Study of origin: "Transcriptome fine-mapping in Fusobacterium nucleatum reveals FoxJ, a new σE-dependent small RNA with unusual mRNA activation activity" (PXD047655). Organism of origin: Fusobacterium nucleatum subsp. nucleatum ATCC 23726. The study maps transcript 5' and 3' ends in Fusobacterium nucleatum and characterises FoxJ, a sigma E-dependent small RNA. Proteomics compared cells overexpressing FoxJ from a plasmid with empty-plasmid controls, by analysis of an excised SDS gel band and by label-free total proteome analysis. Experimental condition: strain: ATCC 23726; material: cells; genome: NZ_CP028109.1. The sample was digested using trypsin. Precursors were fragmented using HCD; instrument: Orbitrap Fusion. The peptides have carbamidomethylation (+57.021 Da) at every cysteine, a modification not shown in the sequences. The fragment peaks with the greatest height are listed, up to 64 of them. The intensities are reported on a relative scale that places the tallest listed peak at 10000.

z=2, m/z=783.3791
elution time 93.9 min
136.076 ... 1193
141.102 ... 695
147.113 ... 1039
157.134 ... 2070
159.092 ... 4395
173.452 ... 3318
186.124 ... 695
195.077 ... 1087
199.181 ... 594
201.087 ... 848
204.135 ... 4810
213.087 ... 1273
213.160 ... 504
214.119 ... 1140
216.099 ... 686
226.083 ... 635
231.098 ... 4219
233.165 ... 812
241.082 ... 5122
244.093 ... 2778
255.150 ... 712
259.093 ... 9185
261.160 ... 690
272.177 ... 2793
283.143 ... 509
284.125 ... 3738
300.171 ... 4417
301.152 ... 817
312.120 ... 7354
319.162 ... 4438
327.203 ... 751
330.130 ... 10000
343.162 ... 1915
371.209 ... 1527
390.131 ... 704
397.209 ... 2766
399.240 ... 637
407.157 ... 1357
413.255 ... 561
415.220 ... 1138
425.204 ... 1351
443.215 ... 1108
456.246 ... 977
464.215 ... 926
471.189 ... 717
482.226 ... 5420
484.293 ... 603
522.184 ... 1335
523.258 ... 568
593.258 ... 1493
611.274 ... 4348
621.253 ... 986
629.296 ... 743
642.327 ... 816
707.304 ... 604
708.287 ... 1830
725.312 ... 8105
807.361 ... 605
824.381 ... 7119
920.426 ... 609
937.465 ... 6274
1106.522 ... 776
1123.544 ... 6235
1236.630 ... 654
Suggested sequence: EEAIWLVNEYDGK [high, 99%]
Modified residues: none
Error: +1.7 ppm
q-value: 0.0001
Peak identities: 136.076: imm Y; 147.113: y1; 159.092: imm W; 186.124: y2-18; 201.087: internal EA; 204.135: y2; 213.160: internal LV; 214.119: internal VN; 216.099: internal NE-28; 226.083: internal NE-18; 231.098: a2; 241.082: b2-18; 244.093: internal NE; 259.093: b2; 272.177: internal IW-28; 300.171: internal IW; 301.152: y3-18; 312.120: b3-18; 319.162: y3; 327.203: internal LVN; 330.130: b3; 343.162: internal VNE; 371.209: internal AIW; 399.240: internal WLV; 407.157: internal NEY; 413.255: internal IWL; 415.220: a4; 425.204: b4-18; 443.215: b4; 456.246: internal LVNE; 464.215: y4-18; 482.226: y4; 484.293: internal AIWL; 522.184: internal NEYD; 593.258: y5-18; 611.274: y5; 629.296: b5; 707.304: y6-18; 708.287: y6-17; 725.312: y6; 807.361: y7-17; 824.381: y7; 937.465: y8; 1106.522: y9-17; 1123.544: y9; 1236.630: y10